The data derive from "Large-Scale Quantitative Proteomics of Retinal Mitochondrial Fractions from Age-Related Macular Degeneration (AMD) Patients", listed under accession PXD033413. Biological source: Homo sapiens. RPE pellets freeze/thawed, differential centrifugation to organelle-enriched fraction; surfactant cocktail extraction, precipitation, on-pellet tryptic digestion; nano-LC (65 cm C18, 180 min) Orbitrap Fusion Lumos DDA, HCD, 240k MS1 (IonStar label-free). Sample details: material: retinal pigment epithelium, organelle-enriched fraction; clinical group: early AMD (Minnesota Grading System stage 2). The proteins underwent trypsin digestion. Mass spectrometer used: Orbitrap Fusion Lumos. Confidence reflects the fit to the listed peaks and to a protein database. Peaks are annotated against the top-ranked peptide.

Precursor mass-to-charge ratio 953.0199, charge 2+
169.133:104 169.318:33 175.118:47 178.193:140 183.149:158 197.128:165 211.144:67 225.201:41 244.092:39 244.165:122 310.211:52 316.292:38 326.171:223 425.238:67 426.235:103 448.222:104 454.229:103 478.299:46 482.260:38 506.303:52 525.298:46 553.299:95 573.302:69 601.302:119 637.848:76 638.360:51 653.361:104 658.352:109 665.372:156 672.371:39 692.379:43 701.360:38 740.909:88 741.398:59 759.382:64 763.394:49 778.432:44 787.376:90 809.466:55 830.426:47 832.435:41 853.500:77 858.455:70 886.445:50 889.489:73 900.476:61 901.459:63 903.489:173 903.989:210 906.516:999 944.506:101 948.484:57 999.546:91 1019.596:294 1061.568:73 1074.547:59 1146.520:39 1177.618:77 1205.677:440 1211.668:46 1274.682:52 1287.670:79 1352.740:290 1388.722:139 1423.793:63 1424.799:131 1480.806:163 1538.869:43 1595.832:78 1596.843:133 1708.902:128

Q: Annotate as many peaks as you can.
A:
* 244.17 = y2
* 653.36 = y7
* 809.47 = y8
* 906.52 = y9
* 1019.60 = y10
* 1205.68 = y11
* 1352.74 = y12
* 1423.79 = y13
* 1480.81 = y14
* 740.91 = y14++
* 1595.83 = y15
* 1708.90 = y16
* 903.49 = y17++
* 197.13 = b2
* 310.21 = b3
* 425.24 = b4
* 482.26 = b5
* 553.30 = b6
* 886.45 = b8
* 999.55 = b9
* 889.49 = y9-NH3
* 169.13 = a2
* 858.46 = a8
* 944.51 = prec-NH3++
* 183.15 = int PL-CO
* 211.14 = int PL
* 244.09 = int DGA
* 326.17 = int PLD
* 454.23 = int PLDGA
* 601.30 = int PLDGAF
* 903.99 = y17++ iso1
* 1596.84 = y15 iso1

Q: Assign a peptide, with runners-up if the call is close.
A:
- VPLDGAFWIPRPPAGSPK: 99%

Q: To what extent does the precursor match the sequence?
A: Error in ppm: -2.9 (calculated m/z 953.0227).

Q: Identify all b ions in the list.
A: b2, b3, b4, b5, b6, b8 and b9.